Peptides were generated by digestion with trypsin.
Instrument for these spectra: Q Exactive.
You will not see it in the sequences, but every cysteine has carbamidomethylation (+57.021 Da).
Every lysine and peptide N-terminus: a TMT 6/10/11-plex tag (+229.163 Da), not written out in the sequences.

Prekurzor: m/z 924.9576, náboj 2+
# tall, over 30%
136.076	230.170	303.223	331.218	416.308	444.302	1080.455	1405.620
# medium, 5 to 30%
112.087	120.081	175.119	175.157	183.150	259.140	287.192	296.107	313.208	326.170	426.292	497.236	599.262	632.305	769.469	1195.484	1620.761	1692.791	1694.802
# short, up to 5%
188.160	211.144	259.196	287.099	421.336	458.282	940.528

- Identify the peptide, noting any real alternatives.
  {"TIPIDGNYFCYTR": 0.99}

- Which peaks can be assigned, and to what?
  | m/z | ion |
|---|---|
| 112.087 | imm R-NH3 |
| 120.081 | imm F |
| 136.076 | imm Y |
| 175.119 | y1 |
| 183.150 | int(IP-CO) |
| 211.144 | int(IP) |
| 230.170 | cleaved tag |
| 259.140 | y2-NH3 |
| 287.099 | int(DGN) |
| 303.223 | a1 |
| 326.170 | int(PID) |
| 331.218 | b1 |
| 416.308 | a2 |
| 426.292 | b2-H2O |
| 444.302 | b2 |
| 497.236 | int(PIDGN) |
| 599.262 | y4 |
| 769.469 | b5 |
| 940.528 | b7 |
| 1080.455 | y8 |
| 1195.484 | y9 |
| 1405.620 | y11 |

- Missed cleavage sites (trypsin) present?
  No missed cleavages.

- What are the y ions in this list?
  y1, y4, y8, y9 and y11.